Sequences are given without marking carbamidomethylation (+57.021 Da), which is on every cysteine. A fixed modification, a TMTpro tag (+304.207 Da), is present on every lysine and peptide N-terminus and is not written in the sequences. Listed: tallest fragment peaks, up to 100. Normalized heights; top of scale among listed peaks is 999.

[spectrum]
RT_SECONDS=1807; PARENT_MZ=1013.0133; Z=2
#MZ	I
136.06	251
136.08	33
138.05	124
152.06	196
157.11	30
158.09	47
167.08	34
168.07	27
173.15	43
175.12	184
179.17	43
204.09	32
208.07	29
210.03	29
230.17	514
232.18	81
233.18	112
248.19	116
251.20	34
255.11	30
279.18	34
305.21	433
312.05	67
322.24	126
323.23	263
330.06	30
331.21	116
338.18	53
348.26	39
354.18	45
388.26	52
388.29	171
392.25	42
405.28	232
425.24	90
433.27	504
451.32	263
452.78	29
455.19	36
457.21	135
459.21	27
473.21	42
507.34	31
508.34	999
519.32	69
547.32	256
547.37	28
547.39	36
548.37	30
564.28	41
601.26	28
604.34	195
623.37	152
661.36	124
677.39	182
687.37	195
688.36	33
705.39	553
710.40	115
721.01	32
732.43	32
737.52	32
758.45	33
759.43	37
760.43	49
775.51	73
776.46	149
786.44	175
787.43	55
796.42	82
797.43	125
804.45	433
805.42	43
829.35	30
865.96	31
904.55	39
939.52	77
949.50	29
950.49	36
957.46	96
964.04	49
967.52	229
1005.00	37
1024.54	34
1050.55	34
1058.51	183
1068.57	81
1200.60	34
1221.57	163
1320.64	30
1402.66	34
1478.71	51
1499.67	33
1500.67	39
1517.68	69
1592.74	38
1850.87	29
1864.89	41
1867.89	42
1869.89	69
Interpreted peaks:
| m/z | ion |
|---|---|
| 451.32 | y1 +K |
| 508.34 | y2 +G |
| 623.37 | y3 +D |
| 710.40 | y4 +S |
| 797.43 | y5 +S |
| 957.46 | y6 +C |
| 1058.51 | y7 +T |
| 1221.57 | y8 +Y |
| 1320.64 | y9 +V |
| 1478.71 | y11 +GT |
| 1592.74 | y12 +N |
| 433.27 | b1 +Q |
| 547.32 | b2 +N |
| 604.34 | b3 +G |
| 705.39 | b4 +T |
| 804.45 | b5 +V |
| 967.52 | b6 +Y |
| 1068.57 | b7 +T |
| 1402.66 | b10 +CSS |
| 1517.68 | b11 +D |
| 687.37 | b4-H2O |
| 688.36 | b4-NH3 |
| 786.44 | b5-H2O |
| 787.43 | b5-NH3 |
| 949.50 | b6-H2O |
| 950.49 | b6-NH3 |
| 1050.55 | b7-H2O |
| 1499.67 | b11-H2O |
| 1500.67 | b11-NH3 |
| 405.28 | a1 |
| 519.32 | a2 |
| 677.39 | a4 |
| 776.46 | a5 |
| 939.52 | a6 |
| 136.08 | immonium Y |
| 305.21 | intact tag |
Shortlist: {"QNGTVYTCSSDGK": 0.99}
Formula: C72[13C]14H139N19[15N]4O30S
Calculated monoisotopic mass: 2024.0130 Da
Mass error: -0.5 ppm
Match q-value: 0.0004
Observed mass: 2024.012 Da

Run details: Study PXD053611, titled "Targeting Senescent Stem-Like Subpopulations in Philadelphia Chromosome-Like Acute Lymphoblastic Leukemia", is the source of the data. The sample under study is from Mus musculus. Conditions of this sample: run type: fraction series; material: leukemia cells from xenograft; health: CRLF2-rearranged Ph-like B-cell acute lymphoblastic leukemia; treatment: ruxolitinib in vivo; extract: TiO2 phosphopeptide enrichment; mixed channels: ruxolitinib 0, 3, 7, 28, 56 days in two xenograft models; fraction: 19. The protease used was trypsin. Instrument used: Q Exactive HF. Fragmentation used: HCD.